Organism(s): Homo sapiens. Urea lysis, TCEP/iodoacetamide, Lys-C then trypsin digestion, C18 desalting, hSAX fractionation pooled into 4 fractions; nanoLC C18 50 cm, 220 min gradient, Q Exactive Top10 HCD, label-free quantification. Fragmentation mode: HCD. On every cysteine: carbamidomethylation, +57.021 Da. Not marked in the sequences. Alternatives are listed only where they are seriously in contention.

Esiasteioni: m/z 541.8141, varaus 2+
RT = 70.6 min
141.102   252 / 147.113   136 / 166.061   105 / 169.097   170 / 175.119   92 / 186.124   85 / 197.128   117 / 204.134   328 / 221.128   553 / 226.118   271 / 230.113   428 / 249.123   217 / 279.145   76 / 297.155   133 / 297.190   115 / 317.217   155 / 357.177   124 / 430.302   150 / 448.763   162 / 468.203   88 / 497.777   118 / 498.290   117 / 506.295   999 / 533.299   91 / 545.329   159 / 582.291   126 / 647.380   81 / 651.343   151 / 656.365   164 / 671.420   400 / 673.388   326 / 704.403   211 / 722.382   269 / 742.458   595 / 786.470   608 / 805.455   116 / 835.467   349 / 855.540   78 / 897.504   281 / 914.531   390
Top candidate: APQIQDLLGK (high)
Formula: C48H83N13O15; Theoretical neutral mass: 1081.6132 Da; Backbone bonds with an ion: 9 of 9; Source protein: Ras GTPase-activating-like protein IQGAP2 (IQGAP2, Q13576); Protein positions: 162-171; Residues the ladder does not order: none
Peak identities: y9^2 506.30, y7 786.47, y8 914.53, y2 204.13, y6 673.39, y8-NH3 897.50, int PQ 226.12, a2 141.10, b2 169.10, y6-NH3 656.37, y8-H2O^2 448.76, y5 545.33, y3 317.22, y4 430.30, y1 147.11, b3 297.16, int PQIQD 582.29, int IQD 357.18, y9-NH3^2 497.78, parent-NH3^2 533.30, y2-H2O 186.12, b3-H2O 279.15